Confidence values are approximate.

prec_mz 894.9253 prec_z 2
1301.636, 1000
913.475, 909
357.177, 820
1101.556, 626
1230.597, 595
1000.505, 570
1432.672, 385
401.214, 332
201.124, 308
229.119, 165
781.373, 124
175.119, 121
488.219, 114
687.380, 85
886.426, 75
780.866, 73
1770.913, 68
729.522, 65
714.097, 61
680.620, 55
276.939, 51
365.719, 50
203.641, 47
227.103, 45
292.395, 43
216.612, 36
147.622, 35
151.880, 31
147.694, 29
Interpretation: DIQMAETSPEGTKPER [99%]
Theoretical neutral mass: 1787.8360 Da; Precursor mass error: +0.0 ppm; Matched intensity: 91%; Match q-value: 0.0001; Protein's organism: Mus musculus; Precursor neutral mass: 1787.836 Da; Residues the ladder does not order: D1-I2, P9-E10, G11-K13, P14-E15
Fragment matches: y1+ = 175.119, a2+ = 201.124, int. PE = 227.103, b2+ = 229.119, b3+ = 357.177, y3+ = 401.214, b4+ = 488.219, y6+ = 687.380, y14++ = 780.866, y14++ isotope = 781.373, y8+ = 913.475, y9+ = 1000.505, y10+ = 1101.556, y11+ = 1230.597, y12+ = 1301.636, y13+ = 1432.672

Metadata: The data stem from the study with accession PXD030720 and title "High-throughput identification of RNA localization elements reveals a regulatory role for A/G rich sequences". Species: Mus musculus. Conditions of this sample: material: RNA pull-down eluate from differentiated neuronal cell lysate; extract: desthiobiotinylated RNA affinity purification. The protease used was trypsin. Data acquired on Q Exactive HF. These are deconvoluted peaks, so an ion of higher charge, the precursor included, can appear at its 1+ m/z.